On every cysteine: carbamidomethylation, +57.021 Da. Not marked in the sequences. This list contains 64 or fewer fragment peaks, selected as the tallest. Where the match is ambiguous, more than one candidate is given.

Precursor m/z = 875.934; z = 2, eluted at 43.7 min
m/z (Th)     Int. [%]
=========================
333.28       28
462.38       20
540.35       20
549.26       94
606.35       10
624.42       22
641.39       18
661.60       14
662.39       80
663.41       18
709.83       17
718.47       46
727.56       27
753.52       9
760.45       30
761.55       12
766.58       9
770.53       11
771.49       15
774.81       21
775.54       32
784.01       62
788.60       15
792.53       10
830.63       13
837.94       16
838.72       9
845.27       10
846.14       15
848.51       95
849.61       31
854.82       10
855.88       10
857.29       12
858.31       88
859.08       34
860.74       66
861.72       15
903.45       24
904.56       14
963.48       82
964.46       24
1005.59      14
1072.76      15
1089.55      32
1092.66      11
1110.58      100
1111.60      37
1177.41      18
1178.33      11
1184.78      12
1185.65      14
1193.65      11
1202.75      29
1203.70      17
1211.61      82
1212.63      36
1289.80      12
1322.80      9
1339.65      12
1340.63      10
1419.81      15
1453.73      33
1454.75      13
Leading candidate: ALINQTFDGELSEGTR
Match confidence: 0.99
Modified residues: none
Molecular formula: C74H119N21O28
Cleavages seen: 11 of 15
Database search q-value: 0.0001
Protein: Mitochondrial RNA binding complex 1 subunit (Tb03.30P12.500, Q57ZC9)
Organism: Trypanosoma brucei
Neutral mass: 1749.853 Da
Residues the ladder does not order: A1-L2, G9-E10, G14-R16
Assignments: 333.28 (y3) | 462.38 (y4) | 540.35 (b5) | 549.26 (y5) | 606.35 (y11(2+)) | 624.42 (b6-NH3) | 641.39 (b6) | 662.39 (y6) | 663.41 (y6 13C) | 727.56 (y13(2+)) | 760.45 (a7) | 770.53 (b7-H2O) | 771.49 (b7-NH3) | 784.01 (y14(2+)) | 788.60 (b7) | 848.51 (y8) | 849.61 (y8 13C) | 903.45 (b8) | 904.56 (b8 13C) | 963.48 (y9) | 964.46 (y9 13C) | 1089.55 (b10) | 1110.58 (y10) | 1111.60 (y10 13C) | 1185.65 (b11-NH3) | 1202.75 (b11) | 1203.70 (b11 13C) | 1211.61 (y11) | 1212.63 (y11 13C) | 1289.80 (b12) | 1339.65 (y12) | 1340.63 (y12 13C) | 1453.73 (y13) | 1454.75 (y13 13C)

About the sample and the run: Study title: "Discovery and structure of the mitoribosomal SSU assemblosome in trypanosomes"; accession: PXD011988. The sample was taken from Trypanosoma brucei brucei TREU927. Sample conditions: strain: TREU927; material: affinity-purified mitoribosomal small subunit assembly intermediate. Enzyme used for proteolysis: trypsin. Mass spectrometer: LTQ Orbitrap Elite. Fragment m/z values are accurate only to about 0.5.